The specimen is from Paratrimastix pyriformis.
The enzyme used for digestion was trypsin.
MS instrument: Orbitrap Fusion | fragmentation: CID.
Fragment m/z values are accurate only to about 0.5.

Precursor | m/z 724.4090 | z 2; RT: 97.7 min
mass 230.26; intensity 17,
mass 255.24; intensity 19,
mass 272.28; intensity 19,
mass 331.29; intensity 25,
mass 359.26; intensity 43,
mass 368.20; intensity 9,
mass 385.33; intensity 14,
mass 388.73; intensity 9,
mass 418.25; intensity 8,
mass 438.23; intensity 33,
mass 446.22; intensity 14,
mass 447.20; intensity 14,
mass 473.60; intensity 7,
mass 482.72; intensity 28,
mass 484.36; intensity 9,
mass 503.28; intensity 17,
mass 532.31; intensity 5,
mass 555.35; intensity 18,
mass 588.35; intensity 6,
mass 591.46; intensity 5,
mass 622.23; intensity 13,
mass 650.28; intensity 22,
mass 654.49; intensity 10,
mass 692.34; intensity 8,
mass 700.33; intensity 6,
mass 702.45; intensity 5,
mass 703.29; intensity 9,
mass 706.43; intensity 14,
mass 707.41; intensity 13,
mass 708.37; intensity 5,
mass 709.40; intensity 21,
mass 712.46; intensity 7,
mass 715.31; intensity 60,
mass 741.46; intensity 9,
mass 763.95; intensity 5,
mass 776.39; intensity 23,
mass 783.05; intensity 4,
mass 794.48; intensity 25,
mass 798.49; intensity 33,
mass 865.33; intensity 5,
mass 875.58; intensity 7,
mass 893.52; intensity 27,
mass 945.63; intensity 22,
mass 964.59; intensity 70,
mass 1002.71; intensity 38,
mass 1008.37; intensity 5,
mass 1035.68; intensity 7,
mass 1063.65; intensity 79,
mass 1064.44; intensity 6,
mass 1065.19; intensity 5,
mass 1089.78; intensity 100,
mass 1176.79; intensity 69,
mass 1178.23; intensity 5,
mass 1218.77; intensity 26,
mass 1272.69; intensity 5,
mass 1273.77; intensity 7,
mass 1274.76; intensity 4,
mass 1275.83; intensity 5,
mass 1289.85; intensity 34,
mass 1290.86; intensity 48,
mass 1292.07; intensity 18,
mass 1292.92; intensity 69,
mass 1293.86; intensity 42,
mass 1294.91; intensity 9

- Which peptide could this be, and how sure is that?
  [TMT6plex]-ESGFGSVAVLPR
Conf.: 0.99
Also possible: none in contention

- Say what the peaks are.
  y2 at 272.28; y3 at 385.33; y4 at 484.36; y5 at 555.35; y6 at 654.49; y7 at 741.46; y8 at 798.49; y9 at 945.63; y9^2 at 473.60; y10 at 1002.71; y11 at 1089.78; b1 at 359.26; b2 at 446.22; b3 at 503.28; b4 at 650.28; b5 at 707.41; b6 at 794.48; b7 at 893.52; b8 at 964.59; b9 at 1063.65; b10 at 1176.79; b11 at 1273.77; y2-NH3 at 255.24; b6-H2O at 776.39; b7-H2O at 875.58; a1 at 331.29; a2 at 418.25; a9 at 1035.68; prec-H2O^2 at 715.31; b5 13C at 708.37; b11 13C at 1274.76

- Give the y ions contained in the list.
  y2, y3, y4, y5, y6, y7, y8, y9, y10 and y11.

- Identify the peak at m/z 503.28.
  m/z: 503.28 | Ion: b3 | Description: the first 3 residues (ESG), charge 1+

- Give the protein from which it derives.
  Coronin (PAPYR_8225, A0ABQ8UB24), residues 96 to 107.

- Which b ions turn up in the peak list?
  b1, b2, b3, b4, b5, b6, b7, b8, b9, b10 and b11.